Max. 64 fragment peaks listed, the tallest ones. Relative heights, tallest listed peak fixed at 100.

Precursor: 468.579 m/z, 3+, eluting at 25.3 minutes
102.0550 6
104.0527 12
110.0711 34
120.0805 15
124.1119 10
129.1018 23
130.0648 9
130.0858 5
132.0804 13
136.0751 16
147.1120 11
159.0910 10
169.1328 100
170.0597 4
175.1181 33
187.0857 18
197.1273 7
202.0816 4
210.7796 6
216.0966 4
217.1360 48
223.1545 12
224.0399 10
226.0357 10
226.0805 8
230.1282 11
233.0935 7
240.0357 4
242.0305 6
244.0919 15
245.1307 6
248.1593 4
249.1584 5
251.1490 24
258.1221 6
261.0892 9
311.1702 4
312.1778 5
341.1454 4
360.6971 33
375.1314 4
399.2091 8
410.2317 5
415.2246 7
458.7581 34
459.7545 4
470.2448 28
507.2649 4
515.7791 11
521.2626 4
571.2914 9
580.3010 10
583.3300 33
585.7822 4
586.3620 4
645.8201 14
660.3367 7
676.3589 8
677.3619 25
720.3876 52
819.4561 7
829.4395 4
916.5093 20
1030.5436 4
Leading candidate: LMENPVHLASHR - 0.99
Chemical formula: C60H98N20O17S
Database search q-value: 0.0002
Residues the ladder does not order: none
Assignments: E immonium at 102.0550; M immonium at 104.0527; H immonium at 110.0711; internal PV-CO at 169.1328; y1 at 175.1181; internal PV at 197.1273; internal EN-CO at 216.0966; a2 at 217.1360; internal HL-CO at 223.1545; internal EN-H2O at 226.0805; internal ME-CO at 233.0935; internal EN at 244.0919; b2 at 245.1307; internal HL at 251.1490; internal ME at 261.0892; internal NPV at 311.1702; y2 at 312.1778; internal ENP at 341.1454; y6^2+ at 360.6971; internal MEN at 375.1314; y3 at 399.2091; y7^2+ at 410.2317; y8^2+ at 458.7581; y4 at 470.2448; y9-NH3^2+ at 507.2649; y9^2+ at 515.7791; y10-H2O^2+ at 571.2914; y10^2+ at 580.3010; y5 at 583.3300; y11^2+ at 645.8201; y6 at 720.3876; y7 at 819.4561; y8 at 916.5093; y9 at 1030.5436

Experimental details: The proteins were cleaved with trypsin. Instrument for these spectra: Q Exactive HF.